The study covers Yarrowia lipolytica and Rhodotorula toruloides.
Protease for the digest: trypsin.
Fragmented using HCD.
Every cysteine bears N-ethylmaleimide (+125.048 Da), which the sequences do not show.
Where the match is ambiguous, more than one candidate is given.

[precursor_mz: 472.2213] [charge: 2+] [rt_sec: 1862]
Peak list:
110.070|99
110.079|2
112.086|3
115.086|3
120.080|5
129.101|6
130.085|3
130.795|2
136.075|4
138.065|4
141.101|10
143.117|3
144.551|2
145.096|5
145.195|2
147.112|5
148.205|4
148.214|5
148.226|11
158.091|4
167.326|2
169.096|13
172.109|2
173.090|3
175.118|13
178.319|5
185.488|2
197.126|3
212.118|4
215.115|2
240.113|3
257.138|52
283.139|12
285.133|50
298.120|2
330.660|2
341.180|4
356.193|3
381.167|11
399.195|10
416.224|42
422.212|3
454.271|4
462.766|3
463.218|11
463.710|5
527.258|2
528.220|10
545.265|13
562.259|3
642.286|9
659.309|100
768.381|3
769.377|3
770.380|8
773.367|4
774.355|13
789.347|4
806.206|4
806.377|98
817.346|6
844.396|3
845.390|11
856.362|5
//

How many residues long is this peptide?
Residue count: 8.

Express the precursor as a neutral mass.
Mass (neutral) 942.428 Da, computed as (m/z − 1.00728) × 2.

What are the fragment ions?
175.118	y1 +R
416.224	y4 +PSG
545.265	y5 +E
659.309	y6 +N
806.377	y7 +F
285.133	b2 +HF
528.220	b4 +NE
158.091	y1-NH3
215.115	y2-NH3
399.195	y4-NH3
527.258	y5-H2O
642.286	y6-NH3
789.347	y7-NH3
381.167	b3-H2O
257.138	a2
463.218	parent-H2O++
463.710	parent-NH3++
110.070	Imm-H
112.086	Imm-R-NH3
120.080	Imm-F

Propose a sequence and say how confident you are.
HFNEPSGR - 99%

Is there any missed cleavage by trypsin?
It has none.

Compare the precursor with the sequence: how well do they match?
The error is -2.9 ppm, given a calculated m/z of 472.2227.

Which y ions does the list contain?
y1, y4, y5, y6 and y7.

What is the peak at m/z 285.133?
Peak at m/z 285.133, assigned b2: the first 2 residues (HF), charge 1+.